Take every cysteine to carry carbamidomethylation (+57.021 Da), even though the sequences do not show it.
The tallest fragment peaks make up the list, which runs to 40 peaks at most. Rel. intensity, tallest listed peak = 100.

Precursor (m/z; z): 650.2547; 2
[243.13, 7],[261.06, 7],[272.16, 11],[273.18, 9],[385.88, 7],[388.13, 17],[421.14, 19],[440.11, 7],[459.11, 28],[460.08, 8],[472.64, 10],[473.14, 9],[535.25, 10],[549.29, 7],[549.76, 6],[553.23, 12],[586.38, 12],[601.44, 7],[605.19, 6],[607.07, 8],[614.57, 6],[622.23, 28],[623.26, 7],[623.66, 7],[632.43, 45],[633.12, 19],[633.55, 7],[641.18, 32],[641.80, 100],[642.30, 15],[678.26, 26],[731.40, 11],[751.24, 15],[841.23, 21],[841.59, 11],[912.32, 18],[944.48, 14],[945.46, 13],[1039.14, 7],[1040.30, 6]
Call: [+27.9949]-CAQAYEQCGGK 0.90
Mods: formylation on the N-terminus
Molecular formula: C51H78N16O20S2
Calculated mass: 1298.5020 Da
Matched intensity: 40%
Cleavages seen: 6 of 10
Measured neutral mass: 1298.495 Da
Fragment assignments: 261.06 -> y3; 421.14 -> y4; 549.29 -> y5; 678.26 -> y6; 841.23 -> y7; 912.32 -> y8; 388.13 -> b3; 459.11 -> b4; 622.23 -> b5; 751.24 -> b6; 243.13 -> y3-18; 605.19 -> b5-17; 641.18 -> p-18^2; 460.08 -> b4 13C; 623.26 -> b5 13C

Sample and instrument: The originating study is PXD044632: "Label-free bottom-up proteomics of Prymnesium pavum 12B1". The analysed material came from Prymnesium parvum. The sample: strain: 12B1; material: lyophilized cell pellet; extract: tryptic peptides (urea/SDS lysate). The digesting enzyme was trypsin. Spectra from Orbitrap Fusion, fragmentation method CID. The fragment scans are low resolution (about ±0.5 m/z).